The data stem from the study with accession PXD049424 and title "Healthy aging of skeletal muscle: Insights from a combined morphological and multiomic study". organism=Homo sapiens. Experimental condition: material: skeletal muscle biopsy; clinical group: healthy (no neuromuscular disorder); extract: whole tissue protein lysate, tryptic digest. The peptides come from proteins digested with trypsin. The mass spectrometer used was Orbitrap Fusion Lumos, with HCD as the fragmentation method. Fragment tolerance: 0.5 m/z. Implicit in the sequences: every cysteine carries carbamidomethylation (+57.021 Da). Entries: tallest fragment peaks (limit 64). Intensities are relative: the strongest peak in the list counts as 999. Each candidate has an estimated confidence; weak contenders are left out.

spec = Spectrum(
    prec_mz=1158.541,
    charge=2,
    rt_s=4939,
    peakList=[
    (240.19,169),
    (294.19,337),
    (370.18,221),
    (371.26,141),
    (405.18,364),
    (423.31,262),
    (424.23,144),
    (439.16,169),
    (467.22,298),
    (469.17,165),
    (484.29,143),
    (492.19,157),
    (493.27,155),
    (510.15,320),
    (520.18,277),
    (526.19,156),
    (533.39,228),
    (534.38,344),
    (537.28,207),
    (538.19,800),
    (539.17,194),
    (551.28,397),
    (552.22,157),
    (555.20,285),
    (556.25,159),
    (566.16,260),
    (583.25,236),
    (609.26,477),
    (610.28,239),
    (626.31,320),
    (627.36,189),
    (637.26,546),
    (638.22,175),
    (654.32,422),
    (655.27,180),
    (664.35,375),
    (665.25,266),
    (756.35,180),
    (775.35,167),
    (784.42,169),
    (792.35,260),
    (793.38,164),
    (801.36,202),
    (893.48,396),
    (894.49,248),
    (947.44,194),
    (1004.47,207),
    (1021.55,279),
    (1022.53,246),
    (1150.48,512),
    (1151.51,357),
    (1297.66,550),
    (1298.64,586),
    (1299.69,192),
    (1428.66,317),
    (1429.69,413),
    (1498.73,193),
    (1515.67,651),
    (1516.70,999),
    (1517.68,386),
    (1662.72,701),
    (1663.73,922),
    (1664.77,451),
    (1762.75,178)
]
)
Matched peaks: {"294.19": "y2", "423.31": "y3", "551.28": "y4", "664.35": "y5", "792.35": "y6", "893.48": "y7", "1021.55": "y8", "1150.48": "y9", "1297.66": "y10", "1428.66": "y11", "1515.67": "y12", "1662.72": "y13", "555.20": "b7", "654.32": "b8", "801.36": "b9", "405.18": "y3-H2O", "775.35": "y6-NH3", "1004.47": "y8-NH3", "1498.73": "y12-NH3", "537.28": "b7-H2O", "538.19": "b7-NH3", "637.26": "b8-NH3", "784.42": "b9-NH3", "626.31": "a8", "539.17": "b7-NH3 13C", "552.22": "y4 13C", "638.22": "b8-NH3 13C", "655.27": "b8 13C", "793.38": "y6 13C", "894.49": "y7 13C", "1151.51": "y9 13C"}
Match: AGGANSN[Ammonia-loss]VFSMFEQTQIQEFK
Confidence: 0.35
Other contenders: AGGAN[Ammonia-loss]SNVFSMFEQTQIQEFK (0.30)
Measured neutral mass: 2315.067 Da